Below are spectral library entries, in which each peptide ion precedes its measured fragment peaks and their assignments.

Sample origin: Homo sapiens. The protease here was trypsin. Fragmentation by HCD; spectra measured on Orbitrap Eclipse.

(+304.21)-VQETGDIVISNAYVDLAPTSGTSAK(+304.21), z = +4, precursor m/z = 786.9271
{120.0801, 0.15}
{136.0749, 0.10} "immonium Y"
{171.1118, 0.06} "internal PT-CO"
{181.6136, 0.08}
{199.1066, 0.07} "internal PT"
{201.1223, 0.07} "internal IS"
{202.0811, 0.10} "internal SN"
{230.1690, 0.09}
{233.1790, 0.05}
{268.1279, 0.05}
{273.1180, 0.11} "internal SNA"
{274.1021, 0.13} "internal TGD"
{300.1541, 0.05} "internal DLA"
{305.2130, 0.11} "whole tag"
{349.1490, 0.08} "internal NAY"
{378.1644, 0.08} "internal YVD"
{381.7177, 0.14}
{386.2020, 0.06} "internal ISNA"
{391.1595, 0.05}
{404.2811, 0.19} "b1"
{418.2966, 0.19}
{426.1963, 0.05}
{440.7181, 0.05}
{451.3180, 0.52} "y1"
{458.7364, 0.10}
{467.7418, 0.15}
{517.7916, 0.10} "y8-H2O^2"
{522.3548, 0.33} "y2"
{524.2836, 0.20}
{526.7966, 0.18} "y8^2"
{531.3804, 0.16}
{532.3390, 0.15} "b2"
{573.8174, 0.14}
{600.3804, 0.05}
{609.3864, 0.28} "y3"
{630.4483, 0.18}
{635.4023, 0.07}
{661.3812, 0.25} "b3"
{710.4338, 0.09} "y4"
{732.4545, 0.76}
{743.5320, 0.26}
{762.4279, 0.05} "b4"
{766.4146, 0.23}
{766.9161, 0.27}
{767.4562, 0.11} "y5"
{779.3815, 0.07}
{831.5221, 0.06}
{836.4763, 0.05} "y6-H2O"
{842.5995, 0.30}
{854.4856, 0.13} "y6"
{862.4192, 0.08}
{862.4749, 0.05}
{880.4293, 0.08}
{934.4756, 1.00} "b6"
{977.5007, 0.05}
{1027.4962, 0.07}
{1034.5752, 0.19} "y8-H2O"
{1047.5591, 0.41} "b7"
{1052.5858, 0.30} "y8"
{1146.6267, 0.29} "b8"
{1163.5630, 0.06}
{1220.5842, 0.18}
{1259.7111, 0.10} "b9"
{1333.6704, 0.05}
P(correct): 99%

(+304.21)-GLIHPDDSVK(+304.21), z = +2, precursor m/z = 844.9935
{148.8244, 0.18}
{148.8418, 0.18}
{148.8462, 0.36}
{148.8505, 0.20}
{148.8549, 0.44}
{148.8598, 0.96}
{148.8649, 0.79}
{148.8695, 0.33}
{148.8737, 0.35}
{148.8784, 0.30}
{148.8827, 0.19}
{148.8871, 0.20}
{150.7329, 0.16}
{158.0917, 0.18}
{175.1182, 0.41}
{181.6034, 0.16}
{181.6075, 0.82}
{181.6145, 0.40}
{181.6182, 0.28}
{230.1692, 0.33}
{233.1794, 0.31}
{305.2131, 0.27} "whole tag"
{359.2389, 0.27}
{362.2344, 0.49} "b1"
{390.3024, 0.17}
{418.2978, 0.22}
{447.3242, 0.23} "a2"
{451.3186, 0.62} "y1"
{475.3181, 0.81} "b2"
{483.2649, 0.18}
{488.2808, 0.17}
{489.2852, 0.21}
{588.4019, 1.00} "b3"
{620.3539, 0.17}
{637.4185, 0.31} "y3"
{638.4230, 0.34}
{697.4667, 0.32} "a4"
{698.4688, 0.38}
{725.4601, 0.54} "b4"
{726.4626, 0.78}
{791.3863, 0.54}
{898.4450, 0.16}
{964.5247, 0.58} "y6"
{965.5270, 0.87}
{1053.5715, 0.21}
{1054.5697, 0.23}
{1064.4515, 0.16}
{1070.4767, 0.25}
{1071.4796, 0.53}
{1101.5760, 0.16} "y7"
{1102.5842, 0.30}
{1273.5348, 0.20}
{1461.8070, 0.16}
{1512.6821, 0.17}
{1518.6912, 0.16}
{1529.6958, 0.31}
{1529.8401, 0.25}
{1530.6924, 0.38}
{1530.8479, 0.56}
{1533.7073, 0.26}
{1533.8512, 0.27}
{1534.7091, 0.38}
{1534.8655, 0.38}
{1535.7135, 0.78}
P(correct): 99%

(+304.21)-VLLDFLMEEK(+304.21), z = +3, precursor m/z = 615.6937
{120.0801, 0.36} "immonium F"
{169.1327, 0.02}
{181.6085, 0.02}
{188.0730, 0.02}
{195.0754, 0.01}
{217.1358, 0.03} "internal LM-CO"
{226.1625, 0.02} "y1^2"
{229.1171, 0.03} "internal LD"
{230.1691, 0.05}
{233.0943, 0.05} "internal ME-CO"
{233.1792, 0.01}
{235.1066, 0.02}
{241.0808, 0.03} "internal EE-H2O"
{244.0625, 0.01}
{245.1305, 0.01} "internal LM"
{259.0911, 0.02} "internal EE"
{261.0892, 0.07} "internal ME"
{281.6783, 0.03} "y2-H2O^2"
{305.2131, 0.06} "whole tag"
{315.7279, 0.02}
{337.1943, 0.02}
{342.2008, 0.03} "internal LLD"
{346.1995, 0.01} "y3-H2O^2"
{373.2409, 0.02}
{376.2864, 0.03} "a1"
{388.2861, 0.03}
{404.2812, 0.18} "b1"
{446.7747, 0.02}
{450.3155, 0.02}
{451.3182, 0.39} "y1"
{516.3617, 0.01}
{517.3649, 0.20} "b2"
{562.3499, 0.06} "y2-H2O"
{579.3582, 0.02}
{580.3604, 0.32} "y2"
{630.4485, 0.10} "b3"
{673.3819, 0.01}
{691.3918, 0.08} "y3-H2O"
{708.3998, 0.02}
{709.4022, 0.27} "y3"
{744.4725, 0.06}
{745.4750, 1.00} "b4"
{822.4323, 0.01} "y4-H2O"
{839.4381, 0.01}
{840.4424, 0.19} "y4"
{864.5479, 0.09} "a5"
{891.5408, 0.04}
{892.5427, 0.56} "b5"
{953.5255, 0.02} "y5"
{977.6310, 0.03} "a6"
{1005.6265, 0.16} "b6"
P(correct): 99%

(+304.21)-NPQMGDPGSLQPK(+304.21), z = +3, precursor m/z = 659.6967
{110.0710, 0.23}
{155.0812, 0.25}
{156.0765, 0.05}
{173.1281, 0.06}
{181.6107, 0.22}
{185.0917, 0.26}
{201.1230, 0.05}
{224.1025, 0.20} "internal PGS-H2O"
{226.1181, 0.09}
{230.1697, 0.22}
{232.1764, 0.05}
{233.1799, 0.09}
{240.1702, 0.09}
{242.1131, 0.17} "internal PGS"
{256.1288, 0.18}
{267.1714, 0.07}
{268.1651, 0.07}
{274.6896, 0.15} "y2^2"
{305.2140, 0.25} "whole tag"
{309.1916, 0.05}
{318.1113, 0.06}
{322.6877, 0.06}
{323.2246, 0.19}
{327.2022, 0.08}
{337.1866, 0.22}
{344.6826, 0.09}
{347.7135, 0.13}
{355.1972, 0.13} "internal PGSL"
{358.6798, 0.32}
{362.2353, 0.05}
{388.2877, 0.09}
{390.3029, 0.05}
{418.2980, 0.13}
{419.2569, 0.54} "b1"
{435.7169, 0.33}
{451.3195, 0.68} "y1"
{453.9459, 0.07}
{478.2614, 0.10}
{483.2558, 0.07} "internal PGSLQ"
{492.2589, 0.09}
{508.3408, 0.24}
{522.3568, 0.14}
{526.7697, 0.22}
{535.7746, 0.06}
{548.3723, 1.00} "y2"
{551.2986, 0.08}
{579.2939, 0.41}
{606.8831, 0.09}
{623.4034, 0.17}
{636.3990, 0.05}
{644.3680, 0.20} "b3"
{680.4153, 0.07}
{688.3575, 0.25}
{710.8901, 0.05}
{716.3524, 0.44}
{738.4299, 0.06}
{775.4073, 0.05} "b4"
{778.4446, 0.06}
{795.4542, 0.23}
{908.5347, 0.07}
{947.4555, 0.27} "b6"
{948.4583, 0.27} "b6 iso1"
{995.5659, 0.07}
{1159.6136, 0.05}
P(correct): 99%

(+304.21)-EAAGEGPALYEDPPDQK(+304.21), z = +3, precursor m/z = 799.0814
{136.0753, 0.22} "immonium Y"
{141.1019, 0.04} "internal PA-CO"
{155.0811, 0.05} "internal GP"
{169.0967, 0.06} "internal PA"
{181.6085, 0.06}
{185.0916, 0.10} "internal DP-CO"
{187.0708, 0.07} "internal GE"
{196.0599, 0.04}
{213.0865, 0.10} "internal DP"
{226.1181, 0.08} "internal GPA"
{230.1696, 0.09}
{233.1796, 0.04}
{244.0923, 0.07} "internal DQ"
{249.1592, 0.09} "internal LY-CO"
{265.1178, 0.05} "internal YE-CO"
{265.6717, 0.04}
{277.1541, 0.04} "internal LY"
{293.1128, 0.04} "internal YE"
{305.2139, 0.13} "whole tag"
{310.1393, 0.08} "internal DPP"
{321.1876, 0.13}
{341.1450, 0.06} "internal PDQ"
{370.7217, 0.08}
{381.7008, 0.10}
{387.7188, 0.05} "y4-NH3^2"
{388.2874, 0.09}
{396.2323, 0.26} "y4^2"
{401.2062, 0.06}
{406.2611, 0.05} "a1"
{408.1396, 0.06} "internal YED"
{410.2112, 0.16}
{434.2563, 0.22} "b1"
{438.1978, 0.05} "internal PPDQ"
{444.7586, 0.79} "y5^2"
{451.3194, 0.30} "y1"
{456.2081, 0.06}
{458.7378, 0.07}
{491.2779, 0.04}
{505.2935, 0.25} "b2"
{513.3096, 0.04}
{548.3359, 0.04} "a3"
{562.3513, 0.12} "y2-NH3"
{576.3306, 0.38} "b3"
{579.3779, 0.28} "y2"
{633.3519, 0.22} "b4"
{694.4043, 0.25} "y3"
{727.3740, 0.04}
{728.3721, 0.05}
{732.3889, 0.04}
{733.3931, 0.05}
{734.3974, 0.12} "a5"
{762.3941, 0.38} "b5"
{791.4572, 0.36} "y4"
{801.4052, 0.09} "b6-H2O"
{818.4125, 0.05}
{819.4157, 1.00} "b6"
{888.5096, 0.59} "y5"
{916.4686, 0.04} "b7"
{959.5099, 0.13} "a8"
{987.5049, 0.39} "b8"
{1072.5955, 0.04} "a9"
{1100.5884, 0.10} "b9"
{1107.6068, 0.18}
{1507.7227, 0.04} "b12"
P(correct): 99%